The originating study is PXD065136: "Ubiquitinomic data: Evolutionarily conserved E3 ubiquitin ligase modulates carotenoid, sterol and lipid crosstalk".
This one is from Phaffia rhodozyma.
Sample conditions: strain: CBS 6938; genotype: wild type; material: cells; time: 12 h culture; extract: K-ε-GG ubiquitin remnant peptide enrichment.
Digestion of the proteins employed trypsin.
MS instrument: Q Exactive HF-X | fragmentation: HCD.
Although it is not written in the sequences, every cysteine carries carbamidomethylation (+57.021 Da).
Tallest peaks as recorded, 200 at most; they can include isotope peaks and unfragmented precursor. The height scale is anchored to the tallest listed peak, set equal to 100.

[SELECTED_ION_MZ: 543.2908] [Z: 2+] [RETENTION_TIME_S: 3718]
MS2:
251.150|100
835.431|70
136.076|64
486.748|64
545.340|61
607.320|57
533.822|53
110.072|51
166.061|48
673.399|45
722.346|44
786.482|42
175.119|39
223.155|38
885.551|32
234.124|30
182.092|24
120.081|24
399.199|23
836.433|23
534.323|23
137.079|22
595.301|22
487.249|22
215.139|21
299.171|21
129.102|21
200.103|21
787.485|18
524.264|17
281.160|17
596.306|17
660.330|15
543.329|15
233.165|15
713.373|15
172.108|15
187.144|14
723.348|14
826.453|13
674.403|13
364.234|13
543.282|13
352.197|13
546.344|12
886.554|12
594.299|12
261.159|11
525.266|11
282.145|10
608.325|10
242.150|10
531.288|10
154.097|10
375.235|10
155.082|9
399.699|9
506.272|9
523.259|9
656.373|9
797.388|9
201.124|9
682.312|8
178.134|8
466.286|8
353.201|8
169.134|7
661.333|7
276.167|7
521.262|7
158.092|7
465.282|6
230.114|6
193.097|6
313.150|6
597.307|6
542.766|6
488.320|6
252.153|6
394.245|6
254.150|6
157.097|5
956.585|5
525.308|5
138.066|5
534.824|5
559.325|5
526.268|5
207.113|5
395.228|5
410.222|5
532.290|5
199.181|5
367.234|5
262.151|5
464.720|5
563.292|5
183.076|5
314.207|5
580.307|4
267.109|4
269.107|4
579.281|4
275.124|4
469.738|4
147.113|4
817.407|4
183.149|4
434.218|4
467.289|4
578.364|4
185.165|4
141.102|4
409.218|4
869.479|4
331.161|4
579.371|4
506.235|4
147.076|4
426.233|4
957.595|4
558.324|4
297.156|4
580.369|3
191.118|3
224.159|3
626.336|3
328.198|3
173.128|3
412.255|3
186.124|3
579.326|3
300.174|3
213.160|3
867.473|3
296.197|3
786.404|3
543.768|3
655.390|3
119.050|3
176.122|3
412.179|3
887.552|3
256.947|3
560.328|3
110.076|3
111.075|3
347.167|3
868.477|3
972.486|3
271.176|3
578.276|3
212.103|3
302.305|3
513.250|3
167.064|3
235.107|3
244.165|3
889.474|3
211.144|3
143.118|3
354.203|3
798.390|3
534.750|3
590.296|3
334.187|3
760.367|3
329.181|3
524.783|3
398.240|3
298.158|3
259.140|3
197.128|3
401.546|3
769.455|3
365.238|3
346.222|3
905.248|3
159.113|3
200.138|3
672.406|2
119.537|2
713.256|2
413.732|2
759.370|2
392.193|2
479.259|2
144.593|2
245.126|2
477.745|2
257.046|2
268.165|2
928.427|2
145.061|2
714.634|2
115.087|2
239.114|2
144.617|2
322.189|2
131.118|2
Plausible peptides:
1. IHIDTPFSR (very strong)
Mods: none; Formula: C49H76N14O14; Precursor error: +0.5 ppm; Explained intensity: 31%; Bond coverage: 8 of 8; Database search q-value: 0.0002; Protein match: Fatty acid synthase complex subunit beta (A0A0F7SU12); Protein positions: 604-612; Observed mass: 1084.567 Da
Ions assigned:
immonium H 110.072
immonium H isotope 111.075
immonium F 120.081
y1-NH3 158.092
y1 175.119
y1 isotope 176.122
a2 223.155
a2 isotope 224.159
y2-NH3 245.126
b2 251.150
b2 isotope 252.153
y2 262.151
b3-H2O 346.222
b3 364.234
b3 isotope 365.238
y3-NH3 392.193
y3 409.218
y8-H2O++ 477.745
b4 479.259
y8++ 486.748
y8++ isotope 487.249
y4 506.272
b5 580.307
y5-NH3 590.296
y5 607.320
y5 isotope 608.325
y6 722.346
y6 isotope 723.348
y7 835.431
y7 isotope 836.433
y8 972.486
Probably co-isolated: QAVLQGLVTR [z=2] - b2 200.103, y2 276.167, b3 299.171, y3 375.235, b4 412.255, y4 488.320, y5 545.340, y6 673.399, y7 786.482, y8 885.551, y9 956.585